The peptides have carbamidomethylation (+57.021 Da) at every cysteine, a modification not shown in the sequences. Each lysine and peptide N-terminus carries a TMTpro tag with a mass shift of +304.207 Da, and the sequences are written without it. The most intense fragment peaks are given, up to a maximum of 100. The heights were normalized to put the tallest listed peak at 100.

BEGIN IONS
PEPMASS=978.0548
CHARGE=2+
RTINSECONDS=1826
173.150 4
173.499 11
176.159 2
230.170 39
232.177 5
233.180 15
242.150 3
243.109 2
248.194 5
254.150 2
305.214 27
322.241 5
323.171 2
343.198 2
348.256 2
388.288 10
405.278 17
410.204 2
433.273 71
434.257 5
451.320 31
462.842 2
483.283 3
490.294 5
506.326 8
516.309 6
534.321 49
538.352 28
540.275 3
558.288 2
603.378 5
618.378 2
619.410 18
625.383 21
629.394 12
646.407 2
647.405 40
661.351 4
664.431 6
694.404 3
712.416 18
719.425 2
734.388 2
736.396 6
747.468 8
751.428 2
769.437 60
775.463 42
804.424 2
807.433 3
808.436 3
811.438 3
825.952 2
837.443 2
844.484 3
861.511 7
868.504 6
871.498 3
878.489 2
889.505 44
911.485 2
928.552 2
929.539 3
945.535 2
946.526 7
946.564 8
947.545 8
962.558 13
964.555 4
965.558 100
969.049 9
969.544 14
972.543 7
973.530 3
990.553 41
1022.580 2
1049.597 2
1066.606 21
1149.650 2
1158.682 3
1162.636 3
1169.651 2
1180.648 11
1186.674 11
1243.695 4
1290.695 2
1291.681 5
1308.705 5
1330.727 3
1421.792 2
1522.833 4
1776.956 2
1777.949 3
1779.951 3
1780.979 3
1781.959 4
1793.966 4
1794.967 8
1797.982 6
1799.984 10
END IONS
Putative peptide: QTLQNTPVGSSSK
Match confidence: 99%
Monoisotopic mass: 1954.0980 Da; Intensity explained: 77%; Order not fixed by the main ion series: none
Fragment matches:
y7 965.558
b1 433.273
y5 769.437
b2 534.321
b5 889.505
b4 775.463
b6 990.553
b3 647.405
y1 451.320
y2 538.352
intact tag 305.214
y8 1066.606
y3 625.383
y4 712.416
a3 619.410
a1 405.278
precursor-NH3++ 969.544
a6 962.558
b3-H2O 629.394
b8 1186.674
y9 1180.648
precursor-H2O++ 969.049
a2 506.326
y7-H2O 947.545
a4 747.468
b6-H2O 972.543
a5 861.511
b2-H2O 516.309
y6 868.504
y10-NH3 1291.681
y10 1308.705
y12 1522.833
b9 1243.695
b10 1330.727
b6-NH3 973.530
a8 1158.682
y7++ 483.283
y4-H2O 694.404
b5-H2O 871.498
y9-H2O 1162.636
internal LQ 242.150
internal QN 243.109
b8-NH3 1169.651
internal TLQ 343.198
y11 1421.792
internal PVG 254.150
y10-H2O 1290.695
y5-H2O 751.428

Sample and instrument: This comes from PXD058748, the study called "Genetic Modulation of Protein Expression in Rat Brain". The biological material was derived from Rattus norvegicus. Conditions of this sample: material: whole brain. Proteins were cut into peptides with trypsin. Acquisition details: instrument Orbitrap Fusion, fragmentation HCD.